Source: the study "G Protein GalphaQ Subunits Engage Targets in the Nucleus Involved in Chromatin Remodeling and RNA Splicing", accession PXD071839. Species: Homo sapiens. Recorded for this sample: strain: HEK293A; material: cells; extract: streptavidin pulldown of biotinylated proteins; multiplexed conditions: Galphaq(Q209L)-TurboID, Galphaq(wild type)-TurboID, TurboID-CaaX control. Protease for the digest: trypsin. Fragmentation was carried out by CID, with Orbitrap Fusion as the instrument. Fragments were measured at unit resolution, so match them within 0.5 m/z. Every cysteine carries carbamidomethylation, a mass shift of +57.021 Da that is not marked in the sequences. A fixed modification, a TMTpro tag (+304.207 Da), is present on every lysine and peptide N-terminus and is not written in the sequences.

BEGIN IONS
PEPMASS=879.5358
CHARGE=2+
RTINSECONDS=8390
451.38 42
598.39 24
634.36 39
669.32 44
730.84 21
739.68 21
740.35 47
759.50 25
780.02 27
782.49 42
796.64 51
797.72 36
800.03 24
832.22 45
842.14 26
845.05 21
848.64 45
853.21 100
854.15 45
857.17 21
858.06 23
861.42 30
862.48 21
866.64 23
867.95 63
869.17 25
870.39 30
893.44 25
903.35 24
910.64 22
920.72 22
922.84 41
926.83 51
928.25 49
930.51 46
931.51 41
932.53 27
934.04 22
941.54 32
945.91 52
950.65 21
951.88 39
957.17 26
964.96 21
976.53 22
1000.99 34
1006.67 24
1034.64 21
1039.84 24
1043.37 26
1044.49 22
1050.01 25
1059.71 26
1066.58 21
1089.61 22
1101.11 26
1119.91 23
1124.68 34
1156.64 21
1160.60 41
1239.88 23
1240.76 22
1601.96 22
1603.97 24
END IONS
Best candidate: TLDTIQLAFK
Probability correct: 99%
PTMs: only the fixed ones | Molecular formula: C69[13C]14H138N14[15N]4O22 | Precursor mass error: -0.8 ppm | Share of listed intensity explained: 25% | Cleavages seen: 7 of 9 | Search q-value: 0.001 | Neutral mass: 1757.057 Da
Annotated peaks: y1 +K at 451.38, y2 +F at 598.39, y3 +A at 669.32, y4 +L at 782.49, y5 +Q at 910.64, y7 +TI at 1124.68, y8 +D at 1239.88, b3 +TLD at 634.36, b5 +TI at 848.64, b6 +Q at 976.53, b7 +L at 1089.61, b8 +A at 1160.60, y5-17 at 893.44, y6-17 at 1006.67, precursor-18^2 at 870.39, y8 13C at 1240.76